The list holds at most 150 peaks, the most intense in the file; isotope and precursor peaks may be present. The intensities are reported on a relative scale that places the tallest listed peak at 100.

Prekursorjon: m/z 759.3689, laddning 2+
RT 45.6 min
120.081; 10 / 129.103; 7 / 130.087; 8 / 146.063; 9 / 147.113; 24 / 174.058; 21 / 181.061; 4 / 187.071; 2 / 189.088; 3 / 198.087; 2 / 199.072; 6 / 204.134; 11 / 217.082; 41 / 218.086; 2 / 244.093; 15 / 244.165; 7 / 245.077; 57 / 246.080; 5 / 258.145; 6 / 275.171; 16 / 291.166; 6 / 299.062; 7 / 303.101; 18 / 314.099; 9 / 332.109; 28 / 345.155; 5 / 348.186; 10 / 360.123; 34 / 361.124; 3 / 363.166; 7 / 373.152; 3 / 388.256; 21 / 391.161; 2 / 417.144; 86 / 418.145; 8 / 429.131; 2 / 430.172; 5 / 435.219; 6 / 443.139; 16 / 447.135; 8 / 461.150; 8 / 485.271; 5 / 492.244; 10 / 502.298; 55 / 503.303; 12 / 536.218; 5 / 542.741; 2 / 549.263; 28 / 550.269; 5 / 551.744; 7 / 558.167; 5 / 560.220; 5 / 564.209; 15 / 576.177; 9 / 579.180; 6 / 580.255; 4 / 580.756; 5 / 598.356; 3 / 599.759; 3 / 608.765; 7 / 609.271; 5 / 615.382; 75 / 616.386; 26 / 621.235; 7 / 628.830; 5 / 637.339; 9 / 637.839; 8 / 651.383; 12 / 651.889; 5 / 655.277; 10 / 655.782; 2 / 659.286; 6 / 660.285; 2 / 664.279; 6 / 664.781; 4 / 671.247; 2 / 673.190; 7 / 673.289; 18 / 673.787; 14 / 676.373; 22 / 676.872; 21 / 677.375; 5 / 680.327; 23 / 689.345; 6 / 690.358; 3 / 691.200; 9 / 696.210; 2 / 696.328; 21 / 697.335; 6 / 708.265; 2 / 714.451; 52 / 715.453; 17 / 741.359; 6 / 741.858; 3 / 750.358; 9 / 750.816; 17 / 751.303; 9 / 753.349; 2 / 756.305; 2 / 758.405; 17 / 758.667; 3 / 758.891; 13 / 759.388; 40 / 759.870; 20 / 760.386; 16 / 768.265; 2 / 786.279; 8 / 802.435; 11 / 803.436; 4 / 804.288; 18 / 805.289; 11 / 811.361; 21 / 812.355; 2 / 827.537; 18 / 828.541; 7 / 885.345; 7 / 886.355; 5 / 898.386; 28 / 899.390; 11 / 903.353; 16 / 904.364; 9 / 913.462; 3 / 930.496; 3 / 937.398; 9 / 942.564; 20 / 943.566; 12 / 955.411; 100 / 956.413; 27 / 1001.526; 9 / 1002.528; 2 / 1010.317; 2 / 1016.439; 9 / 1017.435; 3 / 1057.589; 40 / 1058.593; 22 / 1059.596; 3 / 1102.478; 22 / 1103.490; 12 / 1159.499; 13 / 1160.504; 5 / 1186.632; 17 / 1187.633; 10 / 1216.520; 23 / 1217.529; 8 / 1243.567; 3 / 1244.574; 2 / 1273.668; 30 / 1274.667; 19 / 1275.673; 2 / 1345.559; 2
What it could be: {"DESEDDLVLNLQK": "99%"}
Mass error: -1.6 ppm
Measured neutral mass: 1516.723 Da
Order taken from the database: D1-E2
Interpreted peaks:
147.113 y1
275.171 y2
388.256 y3
502.298 y4
615.382 y5
714.451 y6
827.537 y7
942.564 y8
1057.589 y9
1186.632 y10
1273.668 y11
637.339 y11^2
245.077 b2
332.109 b3
461.150 b4
576.177 b5
691.200 b6
804.288 b7
903.353 b8
1016.439 b9
1243.567 b11
129.103 y1-H2O
130.087 y1-NH3
258.145 y2-NH3
485.271 y4-NH3
598.356 y5-NH3
314.099 b3-H2O
443.139 b4-H2O
558.167 b5-H2O
673.190 b6-H2O
786.279 b7-H2O
885.345 b8-H2O
217.082 a2
750.358 p-H2O^2
447.135 internal SEDD
218.086 a2 iso1
246.080 b2 iso1
503.303 y4 iso1
616.386 y5 iso1
637.839 y11^2 iso1
715.453 y6 iso1
805.289 b7 iso1
828.541 y7 iso1
886.355 b8-H2O iso1
904.364 b8 iso1
943.566 y8 iso1
1017.435 b9 iso1
1058.593 y9 iso1
1059.596 y9 iso2
1187.633 y10 iso1
1244.574 b11 iso1
1274.667 y11 iso1
1275.673 y11 iso2

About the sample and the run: Sample source (organism): Homo sapiens. Fragmented using HCD.